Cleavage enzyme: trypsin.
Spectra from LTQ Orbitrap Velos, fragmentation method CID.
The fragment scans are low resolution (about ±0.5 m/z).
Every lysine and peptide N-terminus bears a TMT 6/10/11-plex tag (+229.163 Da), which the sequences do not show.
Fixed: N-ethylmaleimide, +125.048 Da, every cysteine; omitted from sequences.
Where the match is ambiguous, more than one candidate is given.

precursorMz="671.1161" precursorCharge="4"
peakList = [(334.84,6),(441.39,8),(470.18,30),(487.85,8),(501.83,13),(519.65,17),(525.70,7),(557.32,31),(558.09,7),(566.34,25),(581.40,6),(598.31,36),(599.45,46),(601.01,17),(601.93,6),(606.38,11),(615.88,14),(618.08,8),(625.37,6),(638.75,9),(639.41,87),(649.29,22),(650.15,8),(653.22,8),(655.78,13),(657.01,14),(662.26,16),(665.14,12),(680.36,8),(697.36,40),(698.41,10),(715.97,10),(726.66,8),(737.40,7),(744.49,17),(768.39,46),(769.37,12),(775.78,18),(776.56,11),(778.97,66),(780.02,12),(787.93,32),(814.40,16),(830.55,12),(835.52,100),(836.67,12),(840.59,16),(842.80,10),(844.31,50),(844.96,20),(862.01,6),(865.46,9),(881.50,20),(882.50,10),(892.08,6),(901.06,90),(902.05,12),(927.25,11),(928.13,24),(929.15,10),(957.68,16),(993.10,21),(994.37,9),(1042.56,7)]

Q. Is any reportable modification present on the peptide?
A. No.

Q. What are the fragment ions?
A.
441.39 → y8^2
470.18 → y4
501.83 → b7^2
566.34 → b8^2
598.31 → y5
615.88 → b9^2
625.37 → y18^3
649.29 → y19^3
697.36 → y6
698.41 → y6 iso1
715.97 → b11^2
726.66 → y14^2
737.40 → b4
744.49 → b12^2
768.39 → y7
769.37 → y7 iso1
775.78 → y15^2
778.97 → b13-18^2
787.93 → b13^2
835.52 → b14-18^2
840.59 → y16^2
844.31 → b14^2
865.46 → b6
881.50 → y8
882.50 → y8 iso1
892.08 → b15-18^2
901.06 → b15^2
957.68 → b16^2
993.10 → b17^2
1042.56 → b18^2

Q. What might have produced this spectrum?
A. HLQEAGHEVEAGSLLLAVQGTHR (very high, 99%)

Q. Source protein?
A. Neuroblastoma amplified sequence (Nbas, E9Q411), residues 2318 to 2340.

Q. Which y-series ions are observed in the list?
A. y4, y5, y6, y7, y8, y14, y15, y16, y18 and y19.

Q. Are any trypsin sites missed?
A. Count: 0.